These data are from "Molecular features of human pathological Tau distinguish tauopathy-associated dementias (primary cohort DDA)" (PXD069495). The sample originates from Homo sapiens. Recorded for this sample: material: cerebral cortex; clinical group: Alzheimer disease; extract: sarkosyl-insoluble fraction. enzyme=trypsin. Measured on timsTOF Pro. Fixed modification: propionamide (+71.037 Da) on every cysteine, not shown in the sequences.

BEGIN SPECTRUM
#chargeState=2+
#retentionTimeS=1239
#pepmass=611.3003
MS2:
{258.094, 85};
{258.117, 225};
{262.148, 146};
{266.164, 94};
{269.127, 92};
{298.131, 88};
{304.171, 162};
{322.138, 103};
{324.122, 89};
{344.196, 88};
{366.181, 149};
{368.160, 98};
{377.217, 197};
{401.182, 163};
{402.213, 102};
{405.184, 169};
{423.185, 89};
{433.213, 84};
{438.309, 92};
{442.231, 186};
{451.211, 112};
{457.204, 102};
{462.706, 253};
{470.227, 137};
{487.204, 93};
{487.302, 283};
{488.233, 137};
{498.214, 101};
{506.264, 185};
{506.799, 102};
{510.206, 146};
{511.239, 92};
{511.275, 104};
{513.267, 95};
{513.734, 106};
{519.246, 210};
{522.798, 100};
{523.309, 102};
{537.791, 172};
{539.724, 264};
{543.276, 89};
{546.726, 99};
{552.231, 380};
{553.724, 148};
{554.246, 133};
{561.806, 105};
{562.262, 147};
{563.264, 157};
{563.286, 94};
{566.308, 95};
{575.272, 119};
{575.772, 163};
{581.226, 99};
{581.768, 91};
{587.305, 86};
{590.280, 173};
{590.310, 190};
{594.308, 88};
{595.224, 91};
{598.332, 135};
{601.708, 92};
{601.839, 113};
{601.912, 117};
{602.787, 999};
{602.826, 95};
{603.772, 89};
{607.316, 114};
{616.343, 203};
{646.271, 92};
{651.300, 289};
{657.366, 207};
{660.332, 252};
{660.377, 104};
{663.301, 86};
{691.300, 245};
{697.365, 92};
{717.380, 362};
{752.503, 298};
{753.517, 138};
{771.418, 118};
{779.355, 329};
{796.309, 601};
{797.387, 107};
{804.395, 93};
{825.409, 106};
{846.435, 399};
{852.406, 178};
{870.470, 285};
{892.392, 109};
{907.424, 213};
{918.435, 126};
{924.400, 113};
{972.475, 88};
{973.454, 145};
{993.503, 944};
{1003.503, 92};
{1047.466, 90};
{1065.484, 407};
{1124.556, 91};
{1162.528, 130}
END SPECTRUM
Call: RFEEELNER (very strong, 99%)
Mods: none | Intensity explained: 16% | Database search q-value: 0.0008 | Precursor neutral mass: 1220.586 Da
Peak labels:
401.18 → y3-17
433.21 → b3
451.21 → b7-17^2
562.26 → b4
602.79 → precursor-17^2
660.33 → y5
691.30 → b5
804.40 → b6
918.44 → b7
1047.47 → b8
1065.48 → y8
Likely also present: ALEQQVEEM[+15.9949]K [z=2] - b4 442.23, y4 552.23, y5 651.30, y6 779.36, y7 907.42